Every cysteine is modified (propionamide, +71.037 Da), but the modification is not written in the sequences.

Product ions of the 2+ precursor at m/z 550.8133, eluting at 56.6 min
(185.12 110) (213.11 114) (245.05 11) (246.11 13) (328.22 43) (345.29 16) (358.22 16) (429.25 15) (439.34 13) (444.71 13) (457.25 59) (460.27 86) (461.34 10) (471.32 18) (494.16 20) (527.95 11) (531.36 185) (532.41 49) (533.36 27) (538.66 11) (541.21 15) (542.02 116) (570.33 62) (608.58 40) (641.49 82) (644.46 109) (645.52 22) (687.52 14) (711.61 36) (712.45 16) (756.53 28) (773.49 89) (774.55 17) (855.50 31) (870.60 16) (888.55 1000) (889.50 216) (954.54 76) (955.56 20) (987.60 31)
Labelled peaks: 345.29 y3, 460.27 y4, 531.36 y5, 644.46 y6, 773.49 y7, 888.55 y8, 987.60 y9, 213.11 b2, 457.25 b4, 570.33 b5, 641.49 b6, 855.50 b8, 954.54 b9, 185.12 a2, 542.02 prec-H2O²⁺, 461.34 y4 13C, 532.41 y5 13C, 645.52 y6 13C, 774.55 y7 13C, 889.50 y8 13C, 955.56 b9 13C
Plausible peptides: {"LVDELADVVK": 0.99}
Mods: none | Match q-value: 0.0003 | Species: Clostridioides difficile

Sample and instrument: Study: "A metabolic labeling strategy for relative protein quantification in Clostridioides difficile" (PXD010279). Organism(s): Clostridioides difficile 630. Recorded for this sample: strain: 630Δerm; material: cells; extract: cytosolic protein fraction; medium: brain heart infusion (BHI) complex medium; time: late exponential phase; internal standard: 15N-labelled cells grown on 15N-CDCM. Proteolysis was carried out with trypsin. Instrument used: LTQ Orbitrap Velos. Fragmentation used: CID. MS2 resolution: low (0.5 m/z tolerance).